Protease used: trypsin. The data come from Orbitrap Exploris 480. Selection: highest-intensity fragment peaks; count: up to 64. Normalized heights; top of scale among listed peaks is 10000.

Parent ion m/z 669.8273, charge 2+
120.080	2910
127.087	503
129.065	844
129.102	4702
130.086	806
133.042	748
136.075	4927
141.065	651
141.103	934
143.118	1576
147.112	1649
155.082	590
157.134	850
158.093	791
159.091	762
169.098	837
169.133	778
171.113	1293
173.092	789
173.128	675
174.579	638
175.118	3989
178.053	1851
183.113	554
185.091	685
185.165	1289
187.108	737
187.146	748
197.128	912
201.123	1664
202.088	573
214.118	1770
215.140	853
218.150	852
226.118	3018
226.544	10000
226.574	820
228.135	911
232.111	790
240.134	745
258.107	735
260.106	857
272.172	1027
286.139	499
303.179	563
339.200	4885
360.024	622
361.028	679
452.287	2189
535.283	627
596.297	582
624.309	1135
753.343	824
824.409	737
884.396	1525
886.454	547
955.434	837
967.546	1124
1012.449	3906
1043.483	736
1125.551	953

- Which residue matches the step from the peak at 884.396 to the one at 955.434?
  The distance between the peaks is 71.038, which fits the residue mass of alanine (A), 71.037.

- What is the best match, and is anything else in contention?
  GGVLGAMETGYQR (0.99)

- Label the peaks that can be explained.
  136.075 → imm Y
158.093 → y1-NH3
175.118 → y1
214.118 → b3
260.106 → internal GAM
303.179 → y2
624.309 → y5
753.343 → y6
884.396 → y7
955.434 → y8
1012.449 → y9
1125.551 → y10